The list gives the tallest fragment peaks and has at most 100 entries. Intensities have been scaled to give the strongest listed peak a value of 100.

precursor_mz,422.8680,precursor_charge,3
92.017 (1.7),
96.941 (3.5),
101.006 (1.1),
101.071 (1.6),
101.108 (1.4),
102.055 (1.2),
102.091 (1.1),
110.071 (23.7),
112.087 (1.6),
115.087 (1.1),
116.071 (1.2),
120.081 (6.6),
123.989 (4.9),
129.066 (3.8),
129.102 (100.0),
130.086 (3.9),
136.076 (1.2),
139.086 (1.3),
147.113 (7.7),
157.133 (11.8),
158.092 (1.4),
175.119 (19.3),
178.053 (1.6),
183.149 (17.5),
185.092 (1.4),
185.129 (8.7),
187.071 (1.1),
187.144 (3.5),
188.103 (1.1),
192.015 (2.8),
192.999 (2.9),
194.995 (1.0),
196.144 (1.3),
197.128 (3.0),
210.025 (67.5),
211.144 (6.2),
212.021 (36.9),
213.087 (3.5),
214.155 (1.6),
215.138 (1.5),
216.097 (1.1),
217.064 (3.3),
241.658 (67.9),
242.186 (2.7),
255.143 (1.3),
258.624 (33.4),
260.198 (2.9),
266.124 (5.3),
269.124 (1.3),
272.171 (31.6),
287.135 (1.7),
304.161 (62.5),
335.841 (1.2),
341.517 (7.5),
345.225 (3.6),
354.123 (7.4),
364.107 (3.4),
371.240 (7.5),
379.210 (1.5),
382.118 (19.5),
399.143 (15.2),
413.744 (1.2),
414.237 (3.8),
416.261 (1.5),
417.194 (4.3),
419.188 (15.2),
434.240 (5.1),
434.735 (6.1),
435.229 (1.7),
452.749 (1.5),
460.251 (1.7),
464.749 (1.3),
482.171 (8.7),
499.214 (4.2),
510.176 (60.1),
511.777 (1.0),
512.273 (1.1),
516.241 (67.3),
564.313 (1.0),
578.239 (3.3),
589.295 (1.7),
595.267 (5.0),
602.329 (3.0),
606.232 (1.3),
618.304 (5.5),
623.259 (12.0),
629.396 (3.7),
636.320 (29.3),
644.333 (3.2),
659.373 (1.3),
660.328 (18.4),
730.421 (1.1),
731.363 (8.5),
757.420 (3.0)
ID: C[Pyro-carbamidomethyl]THQLKPDER, probability 0.75
Matched peaks: 175.119 y1; 304.161 y2; 419.188 y3; 516.241 y4; 258.624 y4^2; 644.333 y5; 757.420 y6; 379.210 y6^2; 511.777 y8^2; 341.517 y8^3; 382.118 b3; 510.176 b4; 623.259 b5; 158.092 y1-17; 287.135 y2-17; 499.214 y4-17; 434.240 y7-18^2; 364.107 b3-18; 606.232 b5-17; 217.064 a2; 354.123 a3; 595.267 a5; 417.194 parent-17^3; 101.071 Imm-Q; 101.108 Imm-K; 102.055 Imm-E; 110.071 Imm-H; 112.087 Imm-R-17

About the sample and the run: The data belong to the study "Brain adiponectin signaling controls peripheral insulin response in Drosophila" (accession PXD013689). Species sampled: Drosophila melanogaster. The sample: material: whole larvae lysate; extract: anti-Myc immunoprecipitation. Protease: trypsin. Which instrument? Q Exactive.